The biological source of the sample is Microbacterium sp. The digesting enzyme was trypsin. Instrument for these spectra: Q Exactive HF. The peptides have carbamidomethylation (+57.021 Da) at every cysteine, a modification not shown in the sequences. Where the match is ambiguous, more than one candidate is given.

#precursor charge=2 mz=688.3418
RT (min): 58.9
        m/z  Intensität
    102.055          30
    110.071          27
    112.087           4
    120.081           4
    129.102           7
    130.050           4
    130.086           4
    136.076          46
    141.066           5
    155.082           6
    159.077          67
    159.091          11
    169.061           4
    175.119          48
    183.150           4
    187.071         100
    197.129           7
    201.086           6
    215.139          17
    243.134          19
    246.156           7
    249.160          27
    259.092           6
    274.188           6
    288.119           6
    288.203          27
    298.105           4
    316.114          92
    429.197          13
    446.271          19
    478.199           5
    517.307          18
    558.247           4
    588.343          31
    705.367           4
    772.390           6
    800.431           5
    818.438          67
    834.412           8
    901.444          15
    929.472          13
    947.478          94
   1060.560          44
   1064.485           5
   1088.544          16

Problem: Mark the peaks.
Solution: 175.119 (y1); 246.156 (y2); 446.271 (y4); 517.307 (y5); 588.343 (y6); 818.438 (y8); 947.478 (y9); 1060.560 (y10); 187.071 (b2); 316.114 (b3); 429.197 (b4); 800.431 (y8-H2O); 929.472 (y9-H2O); 169.061 (b2-H2O); 298.105 (b3-H2O); 159.077 (a2); 288.119 (a3); 201.086 (int. AE); 215.139 (int. EL-CO); 243.134 (int. EL); 259.092 (int. EE); 102.055 (immonium E); 112.087 (immonium R-NH3)

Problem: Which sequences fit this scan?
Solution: DAELEETAASIAR (0.99)

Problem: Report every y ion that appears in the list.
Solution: y1, y2, y4, y5, y6, y8, y9 and y10.

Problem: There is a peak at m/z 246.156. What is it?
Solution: The identity of the m/z 246.156 peak is y2: the last 2 residues (AR), charge 1+.